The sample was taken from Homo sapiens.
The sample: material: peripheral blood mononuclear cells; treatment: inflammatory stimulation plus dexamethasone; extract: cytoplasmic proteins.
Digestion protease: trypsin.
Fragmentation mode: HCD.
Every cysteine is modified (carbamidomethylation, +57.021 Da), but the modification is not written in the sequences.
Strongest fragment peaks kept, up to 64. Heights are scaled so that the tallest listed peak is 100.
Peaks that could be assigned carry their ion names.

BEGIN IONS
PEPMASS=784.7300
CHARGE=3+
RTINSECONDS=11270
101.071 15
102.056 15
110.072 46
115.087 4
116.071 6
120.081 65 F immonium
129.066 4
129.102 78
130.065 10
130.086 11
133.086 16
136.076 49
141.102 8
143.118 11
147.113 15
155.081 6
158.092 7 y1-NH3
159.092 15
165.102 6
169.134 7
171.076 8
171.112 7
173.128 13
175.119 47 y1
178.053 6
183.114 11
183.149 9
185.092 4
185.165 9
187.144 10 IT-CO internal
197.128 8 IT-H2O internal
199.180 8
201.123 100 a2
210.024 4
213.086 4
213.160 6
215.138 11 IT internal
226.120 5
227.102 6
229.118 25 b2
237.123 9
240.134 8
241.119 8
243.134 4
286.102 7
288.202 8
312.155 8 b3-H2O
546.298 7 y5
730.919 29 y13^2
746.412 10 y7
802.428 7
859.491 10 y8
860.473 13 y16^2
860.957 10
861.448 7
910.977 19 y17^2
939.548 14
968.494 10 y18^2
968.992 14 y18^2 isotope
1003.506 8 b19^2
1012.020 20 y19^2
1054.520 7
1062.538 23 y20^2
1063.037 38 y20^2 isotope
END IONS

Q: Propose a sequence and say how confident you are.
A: DITSDTSGDFRNALLSLAKGDR
Conf.: confident

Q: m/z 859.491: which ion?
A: The peak at m/z 859.491 is assigned to y8, which represents the last 8 residues (LSLAKGDR), charge 1+.